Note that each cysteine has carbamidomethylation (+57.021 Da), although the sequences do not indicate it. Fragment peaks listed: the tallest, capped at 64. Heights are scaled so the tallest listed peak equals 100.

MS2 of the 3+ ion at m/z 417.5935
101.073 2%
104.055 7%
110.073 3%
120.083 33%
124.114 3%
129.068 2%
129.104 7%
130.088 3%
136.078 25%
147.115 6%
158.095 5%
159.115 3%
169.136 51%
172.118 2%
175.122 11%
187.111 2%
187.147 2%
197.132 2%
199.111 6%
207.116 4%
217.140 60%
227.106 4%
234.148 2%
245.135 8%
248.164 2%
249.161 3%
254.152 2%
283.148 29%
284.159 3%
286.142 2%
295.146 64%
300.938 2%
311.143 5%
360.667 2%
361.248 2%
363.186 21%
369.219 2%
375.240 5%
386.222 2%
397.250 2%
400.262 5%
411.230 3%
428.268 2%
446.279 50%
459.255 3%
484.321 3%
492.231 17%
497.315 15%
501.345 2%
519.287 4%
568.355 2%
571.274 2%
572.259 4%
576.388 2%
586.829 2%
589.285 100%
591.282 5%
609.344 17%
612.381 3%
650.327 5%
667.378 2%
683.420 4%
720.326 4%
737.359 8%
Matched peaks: {"imm Q": 101.073, "y1-18": 129.104, "y1-17": 130.088, "y1": 147.115, "b3-18^2": 169.136, "b4-17^2": 234.148, "y5^2": 249.161, "b7-17^2": 369.219, "y4": 400.262, "b4": 484.321, "y5": 497.315, "y6": 568.355, "b5": 612.381, "b6": 683.420}
Likeliest peptide: KLIEQAAPPGVK (confidence 90%)
Chemical formula: C57H99N15O16
Theoretical neutral mass: 1249.7394 Da
Share of listed intensity explained: 16%
Backbone bonds with an ion: 6 of 11
Measured neutral mass: 1249.759 Da
Order taken from the database: K1-E4, P9-V11

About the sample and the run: Recorded for this sample: material: bacterial cells; medium: meat simulation medium; time: exponential growth phase. Peptides were produced with trypsin as the protease. The spectra come from Q Exactive HF-X, and fragmentation was by HCD.